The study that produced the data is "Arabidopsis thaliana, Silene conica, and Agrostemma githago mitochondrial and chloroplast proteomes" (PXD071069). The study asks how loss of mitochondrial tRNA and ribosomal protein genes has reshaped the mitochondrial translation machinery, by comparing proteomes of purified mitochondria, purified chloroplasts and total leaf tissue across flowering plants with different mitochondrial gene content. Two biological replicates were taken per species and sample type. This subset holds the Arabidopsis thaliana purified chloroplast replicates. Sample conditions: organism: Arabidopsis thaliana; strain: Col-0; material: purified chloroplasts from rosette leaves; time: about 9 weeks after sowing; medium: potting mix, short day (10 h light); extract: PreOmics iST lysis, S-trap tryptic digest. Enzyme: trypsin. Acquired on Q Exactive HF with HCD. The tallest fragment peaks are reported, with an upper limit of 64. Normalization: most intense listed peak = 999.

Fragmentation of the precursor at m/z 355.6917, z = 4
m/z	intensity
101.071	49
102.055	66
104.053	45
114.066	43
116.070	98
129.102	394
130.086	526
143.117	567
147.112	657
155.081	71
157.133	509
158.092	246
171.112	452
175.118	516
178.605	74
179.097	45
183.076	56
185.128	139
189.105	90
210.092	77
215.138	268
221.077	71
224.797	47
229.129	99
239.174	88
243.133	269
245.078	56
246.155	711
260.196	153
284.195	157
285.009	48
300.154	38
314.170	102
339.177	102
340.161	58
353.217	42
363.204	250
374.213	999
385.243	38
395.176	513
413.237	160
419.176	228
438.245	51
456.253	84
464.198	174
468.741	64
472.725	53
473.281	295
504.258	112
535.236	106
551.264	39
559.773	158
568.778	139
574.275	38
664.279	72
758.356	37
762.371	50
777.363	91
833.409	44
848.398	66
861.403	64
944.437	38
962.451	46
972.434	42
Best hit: IGEITSGGFSPNLK (prob. 90%)
Formula: C63H102N16O21 | Monoisotopic mass: 1418.7405 Da | Precursor error: -2.0 ppm | Intensity explained: 29% | Bonds covered: 5 of 13 | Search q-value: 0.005 | Observed mass: 1418.738 Da
Fragment matches:
* 102.055 = immonium E
* 129.102 = y1-H2O+
* 130.086 = y1-NH3+
* 143.117 = a2+
* 147.112 = y1+
* 171.112 = b2+
* 260.196 = y2+
* 300.154 = b3+
* 385.243 = a4+
* 413.237 = b4+
* 504.258 = y10++